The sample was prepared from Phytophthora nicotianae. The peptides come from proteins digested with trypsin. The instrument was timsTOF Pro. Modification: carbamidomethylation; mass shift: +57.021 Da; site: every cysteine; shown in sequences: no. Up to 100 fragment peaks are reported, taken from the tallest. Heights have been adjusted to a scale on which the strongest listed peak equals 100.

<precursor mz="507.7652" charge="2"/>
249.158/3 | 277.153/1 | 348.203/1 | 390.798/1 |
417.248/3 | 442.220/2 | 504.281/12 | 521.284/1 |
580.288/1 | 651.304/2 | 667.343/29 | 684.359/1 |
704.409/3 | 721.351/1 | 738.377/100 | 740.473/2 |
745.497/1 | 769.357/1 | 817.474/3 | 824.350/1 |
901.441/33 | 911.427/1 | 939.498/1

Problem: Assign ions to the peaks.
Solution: 417.25 -> y3 +LER, 504.28 -> y4 +S, 667.34 -> y5 +Y, 738.38 -> y6 +A, 901.44 -> y7 +Y, 277.15 -> b2 +LY, 721.35 -> y6-NH3, 442.22 -> y7-H2O++, 580.29 -> b5-H2O, 249.16 -> a2

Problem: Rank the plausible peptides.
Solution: LYAYSLER [99%]